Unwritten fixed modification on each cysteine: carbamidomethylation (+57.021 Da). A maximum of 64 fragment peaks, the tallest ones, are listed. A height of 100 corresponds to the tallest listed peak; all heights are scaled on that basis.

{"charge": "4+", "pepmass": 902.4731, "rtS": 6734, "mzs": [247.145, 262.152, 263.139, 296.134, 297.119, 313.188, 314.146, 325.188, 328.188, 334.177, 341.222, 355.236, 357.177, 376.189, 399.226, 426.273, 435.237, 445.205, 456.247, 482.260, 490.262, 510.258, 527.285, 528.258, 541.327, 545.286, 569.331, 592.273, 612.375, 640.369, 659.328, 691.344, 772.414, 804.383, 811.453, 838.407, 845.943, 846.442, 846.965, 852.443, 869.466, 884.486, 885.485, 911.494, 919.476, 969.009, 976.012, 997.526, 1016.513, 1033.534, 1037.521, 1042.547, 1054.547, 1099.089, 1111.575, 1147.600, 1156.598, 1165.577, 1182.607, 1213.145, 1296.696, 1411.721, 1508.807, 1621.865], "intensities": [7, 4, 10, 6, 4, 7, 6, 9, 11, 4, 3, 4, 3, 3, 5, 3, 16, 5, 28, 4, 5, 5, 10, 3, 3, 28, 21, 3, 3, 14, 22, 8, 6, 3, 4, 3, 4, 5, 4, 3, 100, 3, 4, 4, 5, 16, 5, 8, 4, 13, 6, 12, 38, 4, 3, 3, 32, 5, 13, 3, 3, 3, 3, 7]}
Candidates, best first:
1. VFN(deam)GSGKPIDKGPPILAEDFLDIQGQPINPWSR (probable, 90%)
Molecular formula: C165H252N42O49; Matched intensity: 66%; Bond coverage: 18 of 32; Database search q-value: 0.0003; Stretches of unproven order: V1-F2, N3-K7, P8-D10, K11-I15, A17-E18, P30-W31, S32-R33
Matched peaks:
m/z 262.152: y2
m/z 545.286: y4
m/z 659.328: y5
m/z 772.414: y6
m/z 869.466: y7
m/z 435.237: y7²⁺
m/z 997.526: y8
m/z 1054.547: y9
m/z 1182.607: y10
m/z 247.145: b2
m/z 691.344: b7
m/z 1016.513: b10
m/z 1508.807: b15
m/z 811.453: b16²⁺
m/z 911.494: b18²⁺
m/z 969.009: b19²⁺
m/z 1042.547: b20²⁺
m/z 1099.089: b21²⁺
m/z 1156.598: b22²⁺
m/z 1213.145: b23²⁺
m/z 528.258: y4-NH3
m/z 852.443: y7-NH3
m/z 490.262: y8-H2O²⁺
m/z 1037.521: y9-NH3
m/z 1165.577: y10-NH3
m/z 1033.534: b20-H2O²⁺
m/z 1147.600: b22-H2O²⁺
m/z 334.177: a3
m/z 314.146: QGQ internal
m/z 325.188: PIN internal
m/z 357.177: DIQ internal
m/z 376.189: DFL internal

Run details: Sample from Bombyx mori. Sample details: material: whole animal; time: pupa, day 3 post-pupation; stage: pupa. Proteins were proteolysed with trypsin. Mass spectrometer: Orbitrap Exploris 480. Fragmentation method: HCD.